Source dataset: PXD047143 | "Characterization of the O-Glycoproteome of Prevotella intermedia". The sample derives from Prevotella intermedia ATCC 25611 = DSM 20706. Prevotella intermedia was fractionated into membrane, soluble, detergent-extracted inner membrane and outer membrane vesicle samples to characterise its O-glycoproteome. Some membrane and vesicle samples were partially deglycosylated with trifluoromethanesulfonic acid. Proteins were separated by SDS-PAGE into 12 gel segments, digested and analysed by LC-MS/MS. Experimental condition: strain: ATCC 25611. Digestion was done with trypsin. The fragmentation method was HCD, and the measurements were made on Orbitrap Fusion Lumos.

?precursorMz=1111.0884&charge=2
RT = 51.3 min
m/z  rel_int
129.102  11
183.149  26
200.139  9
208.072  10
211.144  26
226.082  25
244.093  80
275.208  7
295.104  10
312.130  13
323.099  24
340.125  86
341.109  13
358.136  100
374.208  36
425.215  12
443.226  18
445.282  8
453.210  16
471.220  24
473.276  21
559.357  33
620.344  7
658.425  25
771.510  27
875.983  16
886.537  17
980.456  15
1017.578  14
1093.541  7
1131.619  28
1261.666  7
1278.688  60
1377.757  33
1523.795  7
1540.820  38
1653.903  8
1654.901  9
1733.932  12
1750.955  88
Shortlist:
1) ENNLPIYVFNMDIVGNLKK	99%
PTMs: none
Chemical formula: C101H161N25O29S
Monoisotopic mass: 2220.1613 Da
Intensity explained: 89%
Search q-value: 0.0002
Source protein: Uridylate kinase (pyrH, A0A2D3LJI7)
Residues: 205-223
Fragment ions: [(275.208, "y2"), (559.357, "y5"), (658.425, "y6"), (771.510, "y7"), (886.537, "y8"), (1017.578, "y9"), (1131.619, "y10"), (1278.688, "y11"), (1377.757, "y12"), (1540.820, "y13"), (1653.903, "y14"), (1750.955, "y15"), (875.983, "y15++"), (244.093, "b2"), (358.136, "b3"), (471.220, "b4"), (129.102, "y1-H2O"), (1261.666, "y11-NH3"), (1523.795, "y13-NH3"), (1733.932, "y15-NH3"), (226.082, "b2-H2O"), (340.125, "b3-H2O"), (341.109, "b3-NH3"), (453.210, "b4-H2O"), (443.226, "a4"), (183.149, "internal-LP-CO"), (211.144, "internal-LP"), (374.208, "internal-PIY"), (473.276, "internal-PIYV"), (620.344, "internal-PIYVF"), (1654.901, "y14 iso1")]